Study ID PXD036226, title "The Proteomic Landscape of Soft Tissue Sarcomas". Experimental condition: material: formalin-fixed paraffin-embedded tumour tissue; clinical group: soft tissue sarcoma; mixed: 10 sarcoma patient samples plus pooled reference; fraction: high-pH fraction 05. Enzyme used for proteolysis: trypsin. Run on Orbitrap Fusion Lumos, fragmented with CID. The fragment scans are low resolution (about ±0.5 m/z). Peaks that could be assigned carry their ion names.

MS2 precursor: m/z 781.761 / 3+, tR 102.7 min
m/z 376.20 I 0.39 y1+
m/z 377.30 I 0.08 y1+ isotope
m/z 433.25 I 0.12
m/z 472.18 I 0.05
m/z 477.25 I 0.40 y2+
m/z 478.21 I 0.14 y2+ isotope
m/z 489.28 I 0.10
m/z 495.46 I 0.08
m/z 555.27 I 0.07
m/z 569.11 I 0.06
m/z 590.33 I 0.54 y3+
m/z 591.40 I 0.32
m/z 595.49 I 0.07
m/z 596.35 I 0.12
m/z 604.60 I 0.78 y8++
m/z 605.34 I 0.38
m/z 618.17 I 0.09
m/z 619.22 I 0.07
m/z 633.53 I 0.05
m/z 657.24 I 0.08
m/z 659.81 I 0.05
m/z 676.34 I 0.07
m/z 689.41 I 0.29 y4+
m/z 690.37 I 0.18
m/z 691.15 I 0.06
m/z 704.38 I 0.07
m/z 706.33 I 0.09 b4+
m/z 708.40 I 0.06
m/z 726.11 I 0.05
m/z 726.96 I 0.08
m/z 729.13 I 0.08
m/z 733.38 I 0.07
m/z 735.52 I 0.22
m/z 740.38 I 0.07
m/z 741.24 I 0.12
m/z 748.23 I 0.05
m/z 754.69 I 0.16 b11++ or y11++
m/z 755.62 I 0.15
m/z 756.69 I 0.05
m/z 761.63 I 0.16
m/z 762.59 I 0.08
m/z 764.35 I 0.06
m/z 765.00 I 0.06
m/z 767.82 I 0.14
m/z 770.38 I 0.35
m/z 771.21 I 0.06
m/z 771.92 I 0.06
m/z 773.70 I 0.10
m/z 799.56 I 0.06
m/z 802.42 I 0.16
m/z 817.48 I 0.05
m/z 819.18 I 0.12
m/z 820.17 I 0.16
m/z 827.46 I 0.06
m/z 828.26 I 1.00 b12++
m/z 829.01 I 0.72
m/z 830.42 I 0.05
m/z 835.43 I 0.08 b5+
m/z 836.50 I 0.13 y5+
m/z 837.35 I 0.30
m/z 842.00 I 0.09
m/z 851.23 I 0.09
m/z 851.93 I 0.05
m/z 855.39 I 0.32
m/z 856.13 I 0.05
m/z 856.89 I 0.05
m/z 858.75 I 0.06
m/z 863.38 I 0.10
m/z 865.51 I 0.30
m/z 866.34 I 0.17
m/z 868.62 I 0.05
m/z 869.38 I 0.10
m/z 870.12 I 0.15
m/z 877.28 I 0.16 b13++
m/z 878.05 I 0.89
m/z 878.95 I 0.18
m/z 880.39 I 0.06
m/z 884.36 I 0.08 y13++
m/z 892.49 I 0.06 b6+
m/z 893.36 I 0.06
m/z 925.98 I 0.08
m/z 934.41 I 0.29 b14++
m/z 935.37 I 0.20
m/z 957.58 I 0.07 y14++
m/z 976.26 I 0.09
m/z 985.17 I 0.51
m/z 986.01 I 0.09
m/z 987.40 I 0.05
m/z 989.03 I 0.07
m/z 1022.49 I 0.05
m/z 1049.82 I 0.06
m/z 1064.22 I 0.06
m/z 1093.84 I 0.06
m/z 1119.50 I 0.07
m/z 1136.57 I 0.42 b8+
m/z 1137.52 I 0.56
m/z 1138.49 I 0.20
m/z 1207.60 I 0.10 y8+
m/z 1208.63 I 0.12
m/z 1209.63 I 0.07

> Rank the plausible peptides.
{"[TMT6plex]-VTFEEGPFPC[Carbamidomethyl]NFVLTK[TMT6plex]": "confident"}

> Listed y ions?
y1, y2, y3, y4, y5, y8, y13 and y14.